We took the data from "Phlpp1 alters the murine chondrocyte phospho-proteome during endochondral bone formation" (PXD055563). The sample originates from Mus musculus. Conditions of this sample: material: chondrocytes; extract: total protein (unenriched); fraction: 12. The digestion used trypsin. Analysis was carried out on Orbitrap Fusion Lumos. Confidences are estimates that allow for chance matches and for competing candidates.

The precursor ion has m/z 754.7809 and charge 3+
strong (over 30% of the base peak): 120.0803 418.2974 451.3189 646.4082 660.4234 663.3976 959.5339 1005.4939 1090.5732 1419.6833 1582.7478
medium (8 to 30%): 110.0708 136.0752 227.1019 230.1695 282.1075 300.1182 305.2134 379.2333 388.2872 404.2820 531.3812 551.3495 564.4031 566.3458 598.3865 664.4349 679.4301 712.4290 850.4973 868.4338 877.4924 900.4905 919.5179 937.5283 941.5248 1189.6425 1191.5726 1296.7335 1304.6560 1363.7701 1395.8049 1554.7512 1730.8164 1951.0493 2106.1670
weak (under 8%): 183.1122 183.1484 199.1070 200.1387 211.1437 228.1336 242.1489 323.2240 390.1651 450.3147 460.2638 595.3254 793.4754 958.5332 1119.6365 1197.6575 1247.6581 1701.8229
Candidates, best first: {"(tmtpro)-LLEPSDMVLLAIPDK(tmtpro)": 0.99}
Bonds covered: 9 of 14
Precursor neutral mass: 2261.321 Da
Fragment assignments: 451.3189 y1 +K(tmtpro) | 566.3458 y2 +D | 663.3976 y3 +P | 418.2974 b1 +(tmtpro)-L | 531.3812 b2 +L | 660.4234 b3 +E | 959.5339 b6 +PSD | 1090.5732 b7 +M | 1189.6425 b8 +V | 941.5248 b6-H2O | 282.1075 int. PSD-H2O | 300.1182 int. PSD | 305.2134 cleaved tag
Likely co-fragmented peptide: (tmtpro)-FSEAEHWLDYFPPLAVQDLK(tmtpro) (4+), giving 564.4031 y2 | 679.4301 y3 | 868.4338 b5 | 1005.4939 b6 | 1191.5726 b7 | 1304.6560 b8 | 1419.6833 b9 | 1582.7478 b10